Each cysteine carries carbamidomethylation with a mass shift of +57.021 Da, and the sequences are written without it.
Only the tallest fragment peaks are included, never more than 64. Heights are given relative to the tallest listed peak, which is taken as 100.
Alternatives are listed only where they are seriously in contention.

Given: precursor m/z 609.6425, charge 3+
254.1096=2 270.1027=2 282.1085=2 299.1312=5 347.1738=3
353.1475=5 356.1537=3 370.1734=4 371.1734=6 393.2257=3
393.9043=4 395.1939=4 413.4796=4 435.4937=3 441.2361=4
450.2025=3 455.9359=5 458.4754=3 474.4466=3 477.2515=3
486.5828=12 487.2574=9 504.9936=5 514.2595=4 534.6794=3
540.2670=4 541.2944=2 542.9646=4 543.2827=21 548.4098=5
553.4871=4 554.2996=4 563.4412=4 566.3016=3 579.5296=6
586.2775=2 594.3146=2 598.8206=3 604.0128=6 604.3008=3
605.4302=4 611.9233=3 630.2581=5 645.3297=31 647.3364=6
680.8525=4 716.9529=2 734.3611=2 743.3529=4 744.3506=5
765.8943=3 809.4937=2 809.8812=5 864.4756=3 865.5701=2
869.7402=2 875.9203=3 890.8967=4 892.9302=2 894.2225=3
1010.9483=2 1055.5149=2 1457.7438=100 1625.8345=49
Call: SNPAPAPLDDAGKAEFAR [90%]
Elemental formula: C79H123N23O27
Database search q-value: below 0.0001
Species: Brucella abortus
Observed mass: 1825.906 Da
Order taken from the database: S1-N2, P3-A4, P7-L8, D9-E15, F16-R18
Annotated peaks: b3-NH3 = 282.1085 | b4-NH3 = 353.1475 | b4 = 370.1734 | y3 = 393.2257 | b5-NH3 = 450.2025 | y10 2+ = 540.2670 | y12 2+ = 645.3297 | y13 2+ = 680.8525 | y14 = 1457.7438 | y16 = 1625.8345

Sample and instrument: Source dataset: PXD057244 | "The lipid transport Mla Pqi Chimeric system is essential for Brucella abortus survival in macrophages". The sample is from Brucella abortus. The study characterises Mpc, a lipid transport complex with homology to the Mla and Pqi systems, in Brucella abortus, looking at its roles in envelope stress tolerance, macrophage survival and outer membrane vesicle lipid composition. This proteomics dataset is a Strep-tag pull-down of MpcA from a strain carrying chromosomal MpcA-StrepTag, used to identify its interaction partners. Sample conditions: material: cell lysate; extract: Strep-tag affinity pull-down of MpcA (MagStrep XT beads). The protease used was trypsin. Spectrometer: timsTOF Pro.